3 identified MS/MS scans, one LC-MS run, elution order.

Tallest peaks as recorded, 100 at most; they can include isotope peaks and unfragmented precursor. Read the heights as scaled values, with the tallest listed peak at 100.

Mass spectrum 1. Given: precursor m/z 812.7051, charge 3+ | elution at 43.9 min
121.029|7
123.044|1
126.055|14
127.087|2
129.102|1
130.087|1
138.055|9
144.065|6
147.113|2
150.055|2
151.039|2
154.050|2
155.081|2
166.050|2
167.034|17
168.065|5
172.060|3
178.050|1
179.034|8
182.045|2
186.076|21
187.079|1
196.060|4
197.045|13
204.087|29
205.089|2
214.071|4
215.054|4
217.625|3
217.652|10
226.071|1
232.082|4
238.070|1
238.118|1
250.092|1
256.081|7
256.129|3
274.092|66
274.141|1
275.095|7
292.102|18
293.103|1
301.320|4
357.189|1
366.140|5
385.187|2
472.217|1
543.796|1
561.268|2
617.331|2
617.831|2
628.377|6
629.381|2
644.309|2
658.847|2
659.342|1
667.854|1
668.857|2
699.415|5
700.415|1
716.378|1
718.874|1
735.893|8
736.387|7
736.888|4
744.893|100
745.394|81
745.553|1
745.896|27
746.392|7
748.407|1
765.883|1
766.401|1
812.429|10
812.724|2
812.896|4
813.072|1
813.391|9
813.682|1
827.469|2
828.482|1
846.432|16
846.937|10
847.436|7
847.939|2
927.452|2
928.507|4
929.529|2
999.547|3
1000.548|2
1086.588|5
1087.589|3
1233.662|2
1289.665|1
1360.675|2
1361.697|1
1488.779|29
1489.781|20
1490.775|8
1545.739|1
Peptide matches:
* GPTFSATQAPRVEK, carrying O-linked sugar of composition HexNAc1Hex1NeuAc2 (+947.323 Da) at an undetermined site (90%)
Ions assigned: a2 127.087, y1-H2O 129.102, y1-NH3 130.087, HexNAc fragment oxonium 138.055, HexNAc fragment oxonium 144.065, y1 147.113, b2 155.081, HexNAc-2H2O oxonium 168.065, HexNAc-H2O oxonium 186.076, HexNAc-H2O oxonium isotope 187.079, HexNAc oxonium 204.087, HexNAc oxonium isotope 205.089, b3-H2O 238.118, b3 256.129, NeuAc-H2O oxonium 274.092, NeuAc-H2O oxonium isotope 275.095, NeuAc oxonium 292.102, NeuAc oxonium isotope 293.103, HexHexNAc oxonium 366.140, b4-H2O 385.187, b5-H2O 472.217, y10²⁺ 543.796, b6 561.268, y11²⁺ 617.331, y11²⁺ isotope 617.831, y5 628.377, y5 isotope 629.381, b7-H2O 644.309, y12-H2O²⁺ 658.847, y12²⁺ 667.854, y6 699.415, y6 isotope 700.415, y13²⁺ 716.378, Y0²⁺ 744.893, Y0²⁺ isotope 745.394, Y0²⁺ 2nd isotope 745.896, Y0²⁺ 3rd isotope 746.392, y7 827.469, Y1²⁺ 846.432, Y1²⁺ isotope 846.937, Y1²⁺ 2nd isotope 847.436, Y1²⁺ 3rd isotope 847.939, y8 928.507, y9 999.547, y9 isotope 1000.548, y10 1086.588, y10 isotope 1087.589, y11 1233.662, Y0 1488.779, Y0 isotope 1489.781, Y0 2nd isotope 1490.775

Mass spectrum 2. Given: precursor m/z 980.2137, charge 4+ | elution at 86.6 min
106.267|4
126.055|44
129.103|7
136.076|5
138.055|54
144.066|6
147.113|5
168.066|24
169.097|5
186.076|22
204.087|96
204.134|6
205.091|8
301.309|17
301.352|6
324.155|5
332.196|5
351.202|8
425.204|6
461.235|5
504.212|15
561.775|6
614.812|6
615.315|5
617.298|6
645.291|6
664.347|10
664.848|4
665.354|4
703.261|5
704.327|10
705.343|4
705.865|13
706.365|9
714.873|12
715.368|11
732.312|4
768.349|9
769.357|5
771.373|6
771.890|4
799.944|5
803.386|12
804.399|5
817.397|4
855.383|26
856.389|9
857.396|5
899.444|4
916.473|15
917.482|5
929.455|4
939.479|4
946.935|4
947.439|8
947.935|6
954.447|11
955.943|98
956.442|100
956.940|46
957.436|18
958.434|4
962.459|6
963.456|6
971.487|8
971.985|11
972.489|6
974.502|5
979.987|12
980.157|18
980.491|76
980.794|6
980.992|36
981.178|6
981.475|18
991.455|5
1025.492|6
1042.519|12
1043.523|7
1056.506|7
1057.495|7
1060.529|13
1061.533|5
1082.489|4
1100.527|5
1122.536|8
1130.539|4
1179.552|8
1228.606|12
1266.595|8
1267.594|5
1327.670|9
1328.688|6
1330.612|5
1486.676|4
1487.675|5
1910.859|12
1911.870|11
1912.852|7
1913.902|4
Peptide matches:
* VPTNYEVIGSPAVTMSSAPPETGYSGPAVSGSYEQGK plus O-linked sugar of composition HexNAc1 (+203.079 Da), site not determined (90%)
Ions assigned: y1-H2O 129.103, imm Y 136.076, HexNAc fragment oxonium 138.055, HexNAc fragment oxonium 144.066, y1 147.113, HexNAc-2H2O oxonium 168.066, int. PA 169.097, HexNAc-H2O oxonium 186.076, HexNAc oxonium 204.087, y2 204.134, HexNAc oxonium isotope 205.091, int. PPE 324.155, y3 332.196, int. PPET 425.204, y4 461.235, y11²⁺ 561.775, b6 704.327, y7 768.349, y7 isotope 769.357, b7 803.386, y8 855.383, y8 isotope 856.389, y8 2nd isotope 857.396, b8-NH3 899.444, b8 916.473, b8 isotope 917.482, Y0⁴⁺ 929.455, y19-H2O²⁺ 946.935, y19-NH3²⁺ 947.439, y19-NH3²⁺ isotope 947.935, y9 954.447, y19²⁺ 955.943, y19²⁺ isotope 956.442, y19²⁺ 2nd isotope 956.940, y19²⁺ 3rd isotope 957.436, y20²⁺ 991.455, y10 1025.492, b10-H2O 1042.519, b10-H2O isotope 1043.523, b10 1060.529, b10 isotope 1061.533, y11 1122.536, y12 1179.552, b12 1228.606, y13 1266.595, y13 isotope 1267.594, b13 1327.670, y15 1486.676, y15 isotope 1487.675, y19 1910.859, y19 isotope 1911.870

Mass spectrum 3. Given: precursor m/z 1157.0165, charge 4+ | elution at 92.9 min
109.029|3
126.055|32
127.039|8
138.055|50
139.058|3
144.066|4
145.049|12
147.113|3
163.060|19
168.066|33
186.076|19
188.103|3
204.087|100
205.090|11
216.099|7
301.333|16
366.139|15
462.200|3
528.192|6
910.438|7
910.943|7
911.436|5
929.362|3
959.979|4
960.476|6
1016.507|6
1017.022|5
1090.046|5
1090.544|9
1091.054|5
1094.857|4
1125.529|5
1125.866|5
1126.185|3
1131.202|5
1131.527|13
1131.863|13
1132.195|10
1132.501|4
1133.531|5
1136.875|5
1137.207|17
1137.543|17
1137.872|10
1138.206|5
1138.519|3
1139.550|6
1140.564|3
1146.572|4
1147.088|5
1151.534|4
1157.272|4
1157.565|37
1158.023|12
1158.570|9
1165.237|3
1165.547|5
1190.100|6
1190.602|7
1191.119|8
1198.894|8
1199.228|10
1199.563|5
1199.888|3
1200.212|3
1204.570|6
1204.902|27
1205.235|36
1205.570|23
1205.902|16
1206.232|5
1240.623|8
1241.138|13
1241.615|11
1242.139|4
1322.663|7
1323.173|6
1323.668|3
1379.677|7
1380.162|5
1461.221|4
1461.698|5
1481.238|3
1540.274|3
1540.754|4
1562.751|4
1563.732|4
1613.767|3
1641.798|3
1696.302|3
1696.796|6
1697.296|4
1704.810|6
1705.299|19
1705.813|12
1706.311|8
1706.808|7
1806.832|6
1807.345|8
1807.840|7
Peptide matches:
* NTDGTYNYTSLFLVNSSAHREDVVFTCQVK and an N-glycan of composition HexNAc2Hex5 (+1216.423 Da), position not fixed by the fragments (90%)
Ions assigned: HexNAc fragment oxonium 138.055, HexNAc fragment oxonium isotope 139.058, HexNAc fragment oxonium 144.066, y1 147.113, HexNAc-2H2O oxonium 168.066, HexNAc-H2O oxonium 186.076, a2 188.103, HexNAc oxonium 204.087, HexNAc oxonium isotope 205.090, b2 216.099, HexHexNAc oxonium 366.139, Hex2HexNAc oxonium 528.192, y16²⁺ 910.438, y16²⁺ isotope 910.943, b8 929.362, y17²⁺ 959.979, y17²⁺ isotope 960.476, y18²⁺ 1016.507, y19²⁺ 1090.046, y19²⁺ isotope 1090.544, y19²⁺ 2nd isotope 1091.054, Y0³⁺ 1136.875, Y0³⁺ isotope 1137.207, Y0³⁺ 2nd isotope 1137.543, Y0³⁺ 3rd isotope 1137.872, y20²⁺ 1146.572, y21²⁺ 1190.100, y21²⁺ isotope 1190.602, Y1³⁺ 1204.570, y22²⁺ 1240.623, Y0²⁺ 1704.810, Y0²⁺ isotope 1705.299, Y0²⁺ 2nd isotope 1705.813, Y0²⁺ 3rd isotope 1706.311

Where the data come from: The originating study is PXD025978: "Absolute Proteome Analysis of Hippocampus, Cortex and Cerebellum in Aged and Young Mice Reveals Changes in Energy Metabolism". Sample origin: Mus musculus. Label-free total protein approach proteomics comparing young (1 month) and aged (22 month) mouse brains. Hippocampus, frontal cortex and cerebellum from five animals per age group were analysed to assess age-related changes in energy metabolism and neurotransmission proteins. Conditions of this sample: strain: C57BL/10J; extract: SDS lysate, MED FASP LysC and trypsin digest. For digestion, trypsin was used. Precursors were fragmented using HCD; instrument: Q Exactive HF.